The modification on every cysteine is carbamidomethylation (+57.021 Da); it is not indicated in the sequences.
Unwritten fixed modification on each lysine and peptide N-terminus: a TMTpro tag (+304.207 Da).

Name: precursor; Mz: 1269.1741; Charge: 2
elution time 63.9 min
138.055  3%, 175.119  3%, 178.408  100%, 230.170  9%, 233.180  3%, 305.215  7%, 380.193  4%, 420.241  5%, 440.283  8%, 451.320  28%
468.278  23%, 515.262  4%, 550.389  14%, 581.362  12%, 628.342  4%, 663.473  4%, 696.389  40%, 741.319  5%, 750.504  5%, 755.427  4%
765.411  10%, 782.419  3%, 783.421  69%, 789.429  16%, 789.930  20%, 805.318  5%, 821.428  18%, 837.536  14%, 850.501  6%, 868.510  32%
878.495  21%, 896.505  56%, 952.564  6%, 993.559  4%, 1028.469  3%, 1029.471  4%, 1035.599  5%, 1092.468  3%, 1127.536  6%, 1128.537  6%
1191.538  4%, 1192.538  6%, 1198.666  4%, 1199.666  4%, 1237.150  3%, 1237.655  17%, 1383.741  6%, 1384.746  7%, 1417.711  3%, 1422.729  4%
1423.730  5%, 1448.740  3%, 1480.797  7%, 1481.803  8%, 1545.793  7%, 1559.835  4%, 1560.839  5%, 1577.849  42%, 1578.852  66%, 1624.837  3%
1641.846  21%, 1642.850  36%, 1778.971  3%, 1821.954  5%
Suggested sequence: YLDSIPPGQYM(ox)DSSLVK - firm, 98%
PTMs: oxidation on M11; Molecular formula: C102[13C]14H183N21[15N]4O35S; Precursor mass error: -1.7 ppm; Intensity explained: 72%; Bond coverage: 12 of 16; Protein: Cyclin-dependent kinase 1 (CDK1, P06493); Precursor neutral mass: 2536.334 Da
Fragment assignments:
138.055  3% none, 175.119  3% none, 178.408  100% none, 230.170  9% none, 233.180  3% none, 305.215  7% intact tag, 380.193  4% PPGQ internal, 420.241  5% none, 440.283  8% a1+, 451.320  28% y1+
468.278  23% b1+, 515.262  4% none, 550.389  14% y2+, 581.362  12% b2+, 628.342  4% none, 663.473  4% y3+, 696.389  40% b3+, 741.319  5% none, 750.504  5% y4+, 755.427  4% a4+
765.411  10% b4-H2O+, 782.419  3% none, 783.421  69% b4+, 789.429  16% y12-CH4SO++, 789.930  20% y12-CH4SO++ iso1, 805.318  5% none, 821.428  18% y12++, 837.536  14% y5+, 850.501  6% none, 868.510  32% a5+
878.495  21% b5-H2O+, 896.505  56% b5+, 952.564  6% y6+, 993.559  4% b6+, 1028.469  3% none, 1029.471  4% none, 1035.599  5% y7-CH4SO+, 1092.468  3% none, 1127.536  6% none, 1128.537  6% none
1191.538  4% none, 1192.538  6% none, 1198.666  4% y8-CH4SO+, 1199.666  4% y8-CH4SO+ iso1, 1237.150  3% none, 1237.655  17% none, 1383.741  6% y10-CH4SO+, 1384.746  7% y10-CH4SO+ iso1, 1417.711  3% none, 1422.729  4% none
1423.730  5% none, 1448.740  3% none, 1480.797  7% y11-CH4SO+, 1481.803  8% y11-CH4SO+ iso1, 1545.793  7% none, 1559.835  4% none, 1560.839  5% none, 1577.849  42% y12-CH4SO+, 1578.852  66% y12-CH4SO+ iso1, 1624.837  3% none
1641.846  21% y12+, 1642.850  36% y12+ iso1, 1778.971  3% none, 1821.954  5% none

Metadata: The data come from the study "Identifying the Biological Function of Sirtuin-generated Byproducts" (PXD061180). The specimen is from Homo sapiens. Experimental condition: strain: HCT116; material: cell lysate; extract: soluble fraction after 48-58 °C heat gradient; multiplexed treatments: water control, O-acetyl-ADP-ribose, ADP-ribose, nicotinamide, NAD, AMP (1 mM each). Protease used: trypsin. Acquisition details: instrument Orbitrap Fusion Lumos, fragmentation HCD.